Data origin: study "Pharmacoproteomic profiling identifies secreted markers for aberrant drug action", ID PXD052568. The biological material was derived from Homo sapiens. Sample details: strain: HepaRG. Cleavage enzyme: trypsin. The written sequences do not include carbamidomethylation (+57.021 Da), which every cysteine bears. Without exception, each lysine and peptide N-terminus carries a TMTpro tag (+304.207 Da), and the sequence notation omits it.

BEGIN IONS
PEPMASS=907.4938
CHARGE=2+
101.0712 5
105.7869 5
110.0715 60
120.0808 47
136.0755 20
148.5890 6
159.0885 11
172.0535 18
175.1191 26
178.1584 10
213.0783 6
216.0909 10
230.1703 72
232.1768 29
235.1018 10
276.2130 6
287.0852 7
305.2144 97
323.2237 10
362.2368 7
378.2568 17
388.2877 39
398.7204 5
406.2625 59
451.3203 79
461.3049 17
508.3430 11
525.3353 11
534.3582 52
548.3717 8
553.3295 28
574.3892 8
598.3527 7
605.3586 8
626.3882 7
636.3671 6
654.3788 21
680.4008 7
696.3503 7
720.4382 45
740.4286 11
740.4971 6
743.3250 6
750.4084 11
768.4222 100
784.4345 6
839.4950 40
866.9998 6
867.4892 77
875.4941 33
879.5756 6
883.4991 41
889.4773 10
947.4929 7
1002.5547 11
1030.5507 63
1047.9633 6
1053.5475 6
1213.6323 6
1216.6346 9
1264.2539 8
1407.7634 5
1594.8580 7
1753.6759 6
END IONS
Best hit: TFTNVYWM[Oxidation]K
Confidence: secure
Other candidates: nothing close
PTMs: oxidation on M8 | Monoisotopic mass: 1812.9730 Da | Error: +0.0 ppm | Share of listed intensity explained: 64% | Backbone bonds with an ion: 8 of 8 | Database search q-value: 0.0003 | Species: Homo sapiens | Stretches of unproven order: none
Assigned peaks: y1 (451.3203), y2 (598.3527), y3 (784.4345), y4 (947.4929), b1 (406.2625), b2 (553.3295), b3 (654.3788), b4 (768.4222), b5 (867.4892), b6 (1030.5507), b7 (1216.6346), y2-64 (534.3582), y3-64 (720.4382), y4-64 (883.4991), y8-17(2+) (696.3503), b3-18 (636.3671), b4-18 (750.4084), a2 (525.3353), a3 (626.3882), a4 (740.4286), a5 (839.4950), a6 (1002.5547), precursor-64(2+) (875.4941), Imm-F (120.0808), Imm-Y (136.0755), tag ion (305.2144)